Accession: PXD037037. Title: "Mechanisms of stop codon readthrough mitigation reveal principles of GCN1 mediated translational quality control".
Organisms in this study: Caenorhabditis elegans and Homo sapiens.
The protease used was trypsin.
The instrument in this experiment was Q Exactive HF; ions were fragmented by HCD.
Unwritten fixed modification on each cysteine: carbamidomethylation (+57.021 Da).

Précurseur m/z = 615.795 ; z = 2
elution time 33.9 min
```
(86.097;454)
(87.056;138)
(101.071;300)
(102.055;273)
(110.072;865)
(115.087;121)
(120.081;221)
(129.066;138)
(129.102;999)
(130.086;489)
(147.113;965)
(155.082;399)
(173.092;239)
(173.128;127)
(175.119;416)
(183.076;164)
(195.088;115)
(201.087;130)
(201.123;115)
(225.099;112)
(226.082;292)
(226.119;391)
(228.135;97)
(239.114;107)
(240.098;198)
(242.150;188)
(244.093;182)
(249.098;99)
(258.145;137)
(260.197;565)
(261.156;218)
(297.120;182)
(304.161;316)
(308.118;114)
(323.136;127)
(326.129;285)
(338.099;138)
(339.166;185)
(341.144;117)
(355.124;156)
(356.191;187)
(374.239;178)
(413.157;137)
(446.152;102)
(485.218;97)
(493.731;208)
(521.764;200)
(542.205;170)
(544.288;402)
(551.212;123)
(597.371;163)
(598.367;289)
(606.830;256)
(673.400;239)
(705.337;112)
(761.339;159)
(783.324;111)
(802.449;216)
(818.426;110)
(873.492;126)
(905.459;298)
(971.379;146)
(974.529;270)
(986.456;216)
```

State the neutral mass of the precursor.
In daltons, 1229.575, from (m/z − 1.00728) × 2.

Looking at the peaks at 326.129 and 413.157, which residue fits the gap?
Gap 87.028: serine (S), residue mass 87.032.

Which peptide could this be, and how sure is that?
#1 MGHSLSDQDIK (prob. 0.99)

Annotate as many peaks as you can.
| m/z | ion |
|---|---|
| 147.11 | y(1) |
| 260.20 | y(2) |
| 705.34 | y(6) |
| 818.43 | y(7) |
| 905.46 | y(8) |
| 521.76 | y(9)²⁺ |
| 326.13 | b(3) |
| 413.16 | b(4) |
| 971.38 | b(9) |
| 129.10 | y(1)-H2O |
| 130.09 | y(1)-NH3 |
| 308.12 | b(3)-H2O |
| 446.15 | int. SDQD |
| 86.10 | Imm-L/I |
| 101.07 | Imm-Q |
| 110.07 | Imm-H |

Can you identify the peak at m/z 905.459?
What appears at m/z 905.459 is y(8), namely the last 8 residues (SLSDQDIK), charge 1+.